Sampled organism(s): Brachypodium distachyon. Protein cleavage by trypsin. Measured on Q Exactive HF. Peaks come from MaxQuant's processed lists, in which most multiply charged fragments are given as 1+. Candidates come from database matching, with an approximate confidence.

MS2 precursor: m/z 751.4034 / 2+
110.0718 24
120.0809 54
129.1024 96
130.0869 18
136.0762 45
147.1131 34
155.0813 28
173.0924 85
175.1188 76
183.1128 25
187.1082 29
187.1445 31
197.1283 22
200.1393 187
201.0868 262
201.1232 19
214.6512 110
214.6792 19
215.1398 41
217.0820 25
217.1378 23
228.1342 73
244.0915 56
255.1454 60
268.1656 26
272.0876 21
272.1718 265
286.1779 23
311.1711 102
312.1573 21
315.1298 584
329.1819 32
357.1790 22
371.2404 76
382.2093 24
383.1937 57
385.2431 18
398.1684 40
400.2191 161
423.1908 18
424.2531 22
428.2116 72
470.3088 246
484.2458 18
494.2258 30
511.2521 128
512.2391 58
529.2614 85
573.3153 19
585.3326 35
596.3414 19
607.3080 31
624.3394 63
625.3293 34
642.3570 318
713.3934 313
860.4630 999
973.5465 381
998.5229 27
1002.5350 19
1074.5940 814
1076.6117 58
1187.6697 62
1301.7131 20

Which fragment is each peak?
[(1074.59, "y10"), (315.13, "b3"), (973.55, "y9"), (713.39, "y7"), (272.17, "y2"), (201.09, "b2"), (470.31, "y4"), (200.14, "int. NI-CO"), (400.22, "a4"), (511.25, "b5-H2O"), (311.17, "int. NIT-H2O"), (529.26, "b5"), (173.09, "a2"), (371.24, "y3"), (175.12, "y1"), (228.13, "int. NI"), (428.21, "b4"), (624.34, "b6-H2O"), (1187.67, "y11"), (255.15, "y2-NH3"), (512.24, "b5-NH3"), (244.09, "int. EN"), (120.08, "immonium F"), (215.14, "int. IT"), (585.33, "y5"), (329.18, "int. NIT"), (187.14, "int. IT-CO"), (357.18, "int. ENI"), (197.13, "int. VP"), (1301.71, "y12")]

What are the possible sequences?
AENITIFAGDVVPR [99%]